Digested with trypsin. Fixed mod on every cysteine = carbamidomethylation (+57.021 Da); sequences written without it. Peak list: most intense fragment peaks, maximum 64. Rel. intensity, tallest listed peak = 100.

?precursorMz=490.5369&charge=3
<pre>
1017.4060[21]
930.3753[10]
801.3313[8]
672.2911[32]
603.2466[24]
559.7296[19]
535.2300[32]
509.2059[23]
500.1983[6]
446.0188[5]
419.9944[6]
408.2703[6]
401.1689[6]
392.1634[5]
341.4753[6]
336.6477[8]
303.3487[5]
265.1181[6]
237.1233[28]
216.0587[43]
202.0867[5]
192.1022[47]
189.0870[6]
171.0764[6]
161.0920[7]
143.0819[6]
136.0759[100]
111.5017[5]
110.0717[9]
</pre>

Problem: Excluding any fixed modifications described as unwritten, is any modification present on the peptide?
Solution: No reportable modification.

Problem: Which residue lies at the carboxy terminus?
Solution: R = arginine.

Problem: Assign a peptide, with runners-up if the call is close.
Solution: YTSTSEEHACER - 99%

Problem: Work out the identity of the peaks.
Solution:
mz,ion
136.08,immonium Y
672.29,y5+
535.23,y4+
237.12,a2+
603.25,y10++
509.21,y8++
1017.41,y8+
559.73,y9++
930.38,y7+
110.07,immonium H
801.33,y6+
336.65,y5++
161.09,internal TS-CO
189.09,internal TS
171.08,internal TS-H2O
401.17,y6++
500.20,y8-H2O++
265.12,b2+
392.16,y6-H2O++